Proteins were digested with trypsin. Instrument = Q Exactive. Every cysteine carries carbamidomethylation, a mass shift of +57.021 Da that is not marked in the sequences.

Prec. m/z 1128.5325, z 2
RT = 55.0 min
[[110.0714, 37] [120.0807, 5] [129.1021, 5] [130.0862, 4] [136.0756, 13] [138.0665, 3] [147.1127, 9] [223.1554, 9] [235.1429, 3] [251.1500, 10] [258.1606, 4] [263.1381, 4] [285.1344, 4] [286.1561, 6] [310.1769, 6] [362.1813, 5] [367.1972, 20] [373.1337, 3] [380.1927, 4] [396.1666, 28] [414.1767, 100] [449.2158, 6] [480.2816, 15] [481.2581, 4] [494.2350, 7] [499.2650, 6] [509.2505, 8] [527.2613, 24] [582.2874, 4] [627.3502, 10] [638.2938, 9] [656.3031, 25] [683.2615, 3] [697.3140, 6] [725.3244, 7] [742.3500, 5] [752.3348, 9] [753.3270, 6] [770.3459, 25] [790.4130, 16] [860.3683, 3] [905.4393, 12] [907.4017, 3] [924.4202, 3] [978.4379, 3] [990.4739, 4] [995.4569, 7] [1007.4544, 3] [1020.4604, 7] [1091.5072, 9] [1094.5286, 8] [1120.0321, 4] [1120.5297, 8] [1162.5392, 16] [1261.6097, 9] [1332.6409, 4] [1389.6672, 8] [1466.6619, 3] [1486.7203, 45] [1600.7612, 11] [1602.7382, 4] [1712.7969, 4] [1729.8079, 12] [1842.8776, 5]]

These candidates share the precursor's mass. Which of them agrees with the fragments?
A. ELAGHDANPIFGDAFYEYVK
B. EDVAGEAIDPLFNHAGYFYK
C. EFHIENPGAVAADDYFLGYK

Best fit: C

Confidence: firm, 99%
Peaks accounted for: 110.0714 is immonium H | 120.0807 is immonium F | 129.1021 is y1-18 | 130.0862 is y1-17 | 136.0756 is immonium Y | 147.1127 is y1 | 223.1554 is internal HI-28 | 251.1500 is internal HI | 285.1344 is internal FH | 310.1769 is y2 | 362.1813 is internal HIE-18 | 367.1972 is y3 | 373.1337 is internal AADD | 380.1927 is internal HIE | 396.1666 is b3-18 | 414.1767 is b3 | 480.2816 is y4 | 494.2350 is internal HIEN | 499.2650 is a4 | 509.2505 is b4-18 | 527.2613 is b4 | 627.3502 is y5 | 638.2938 is b5-18 | 656.3031 is b5 | 742.3500 is a6 | 752.3348 is b6-18 | 753.3270 is b6-17 | 770.3459 is b6 | 790.4130 is y6 | 905.4393 is y7 | 907.4017 is b8-17 | 924.4202 is b8 | 978.4379 is b9-17 | 990.4739 is y18^2+ | 995.4569 is b9 | 1020.4604 is y8 | 1091.5072 is y9 | 1094.5286 is b10 | 1162.5392 is y10 | 1261.6097 is y11 | 1332.6409 is y12 | 1389.6672 is y13 | 1466.6619 is b14 | 1486.7203 is y14 | 1600.7612 is y15 | 1729.8079 is y16 | 1842.8776 is y17